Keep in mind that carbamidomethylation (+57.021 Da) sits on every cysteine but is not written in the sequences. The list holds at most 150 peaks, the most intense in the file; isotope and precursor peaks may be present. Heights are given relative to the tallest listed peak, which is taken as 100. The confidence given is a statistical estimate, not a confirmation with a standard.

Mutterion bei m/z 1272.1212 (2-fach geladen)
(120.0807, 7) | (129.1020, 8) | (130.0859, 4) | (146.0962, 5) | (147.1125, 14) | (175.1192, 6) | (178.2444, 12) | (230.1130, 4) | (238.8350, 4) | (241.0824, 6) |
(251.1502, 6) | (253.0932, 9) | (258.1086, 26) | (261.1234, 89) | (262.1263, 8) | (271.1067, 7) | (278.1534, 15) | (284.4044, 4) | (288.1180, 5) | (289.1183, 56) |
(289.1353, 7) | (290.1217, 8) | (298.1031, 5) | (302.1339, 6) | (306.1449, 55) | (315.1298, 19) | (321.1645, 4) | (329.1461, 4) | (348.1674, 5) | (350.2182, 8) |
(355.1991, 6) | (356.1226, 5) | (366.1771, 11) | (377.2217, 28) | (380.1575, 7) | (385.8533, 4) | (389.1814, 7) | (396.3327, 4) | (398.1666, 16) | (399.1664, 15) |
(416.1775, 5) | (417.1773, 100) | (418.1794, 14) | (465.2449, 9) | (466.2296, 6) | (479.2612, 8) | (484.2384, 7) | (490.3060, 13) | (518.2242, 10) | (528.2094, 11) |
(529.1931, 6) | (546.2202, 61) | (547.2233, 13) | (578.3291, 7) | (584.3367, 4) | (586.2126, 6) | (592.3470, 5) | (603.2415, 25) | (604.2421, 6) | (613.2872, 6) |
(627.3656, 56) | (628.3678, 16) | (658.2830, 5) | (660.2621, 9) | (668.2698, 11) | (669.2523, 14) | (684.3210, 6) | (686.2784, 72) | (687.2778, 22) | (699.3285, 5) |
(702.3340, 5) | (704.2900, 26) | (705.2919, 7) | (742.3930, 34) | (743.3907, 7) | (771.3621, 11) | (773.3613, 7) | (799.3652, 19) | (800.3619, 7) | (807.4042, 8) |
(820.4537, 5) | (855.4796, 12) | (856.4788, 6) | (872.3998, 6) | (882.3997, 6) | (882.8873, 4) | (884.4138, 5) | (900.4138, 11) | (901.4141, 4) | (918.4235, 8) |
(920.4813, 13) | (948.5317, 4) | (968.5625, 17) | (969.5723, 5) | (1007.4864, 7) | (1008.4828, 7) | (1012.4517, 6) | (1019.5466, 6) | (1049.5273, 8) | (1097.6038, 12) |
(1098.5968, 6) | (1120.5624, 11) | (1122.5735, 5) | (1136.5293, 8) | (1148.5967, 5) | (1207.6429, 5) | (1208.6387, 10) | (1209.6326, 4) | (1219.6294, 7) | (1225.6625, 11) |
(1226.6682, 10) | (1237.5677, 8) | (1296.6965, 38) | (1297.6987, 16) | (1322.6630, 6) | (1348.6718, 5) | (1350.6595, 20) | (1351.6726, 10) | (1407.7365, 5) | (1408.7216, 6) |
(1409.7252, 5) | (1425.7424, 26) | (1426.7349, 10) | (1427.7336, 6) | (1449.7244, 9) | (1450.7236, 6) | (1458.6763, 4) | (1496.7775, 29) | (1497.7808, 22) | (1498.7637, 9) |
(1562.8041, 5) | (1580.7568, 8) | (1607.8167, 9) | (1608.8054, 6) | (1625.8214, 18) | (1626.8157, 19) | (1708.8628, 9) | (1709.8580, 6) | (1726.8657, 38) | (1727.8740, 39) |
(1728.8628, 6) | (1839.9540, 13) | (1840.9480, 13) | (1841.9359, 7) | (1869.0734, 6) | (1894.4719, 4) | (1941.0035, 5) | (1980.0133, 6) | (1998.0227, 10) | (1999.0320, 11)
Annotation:
120.0807 → imm(F)
129.1020 → y1-18
130.0859 → y1-17
147.1125 → y1
230.1130 → internal QE-28
251.1502 → internal HI
253.0932 → internal DH
258.1086 → internal QE
261.1234 → a2
262.1263 → a2 M+1
271.1067 → b2-18
278.1534 → y2
288.1180 → internal EGT
289.1183 → b2
290.1217 → b2 M+1
302.1339 → internal TEA
315.1298 → internal QEG
329.1461 → internal EAQ
350.2182 → internal HIV
366.1771 → internal IDH
377.2217 → y3
389.1814 → a3
416.1775 → internal QEGT
417.1773 → b3
418.1794 → b3 M+1
465.2449 → internal DHIV
479.2612 → internal LIDH
490.3060 → y4
518.2242 → a4
528.2094 → b4-18
529.1931 → b4-17
546.2202 → b4
547.2233 → b4 M+1
586.2126 → b5-17
603.2415 → b5
604.2421 → b5 M+1
627.3656 → y5
628.3678 → y5 M+1
686.2784 → b6-18
687.2778 → b6-18 M+1
704.2900 → b6
705.2919 → b6 M+1
742.3930 → y6
743.3907 → y6 M+1
799.3652 → b7-18
800.3619 → b7-18 M+1
855.4796 → y7
856.4788 → y7 M+1
900.4138 → b8-18
901.4141 → b8-18 M+1
918.4235 → b8
920.4813 → y16(2+)
968.5625 → y8
969.5723 → y8 M+1
1097.6038 → y9
1207.6429 → y10-18
1208.6387 → y10-17
1209.6326 → y10-17 M+1
1225.6625 → y10
1226.6682 → y10 M+1
1296.6965 → y11
1297.6987 → y11 M+1
1407.7365 → y12-18
1408.7216 → y12-17
1409.7252 → y12-17 M+1
1425.7424 → y12
1426.7349 → y12 M+1
1427.7336 → y12 M+2
1496.7775 → y13
1497.7808 → y13 M+1
1607.8167 → y14-18
1625.8214 → y14
1626.8157 → y14 M+1
1708.8628 → y15-18
1709.8580 → y15-18 M+1
1726.8657 → y15
1727.8740 → y15 M+1
1728.8628 → y15 M+2
1839.9540 → y16
1840.9480 → y16 M+1
1841.9359 → y16 M+2
1941.0035 → y17
1980.0133 → y18-18
1998.0227 → y18
1999.0320 → y18 M+1
First choice: [+26.0157]-DFQEGTLTEAEAQELIDHIVMK [90%]
PTMs: an acetaldehyde adduct on the N-terminus
Calculated monoisotopic mass: 2542.2261 Da
Precursor mass error: +0.7 ppm
Intensity explained: 74%
Observed mass: 2542.228 Da
Residues whose order the peaks leave open: D1-F2

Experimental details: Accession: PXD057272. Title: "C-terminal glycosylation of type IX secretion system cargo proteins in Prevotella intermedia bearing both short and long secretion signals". The specimen is from Prevotella intermedia ATCC 25611 = DSM 20706. Experimental condition: strain: ATCC 25611; medium: brain-heart infusion and tryptic soy broth with hemin, vitamin K and cysteine; time: 24 h growth. Enzyme used for proteolysis: trypsin. The instrument used was Orbitrap Fusion Lumos.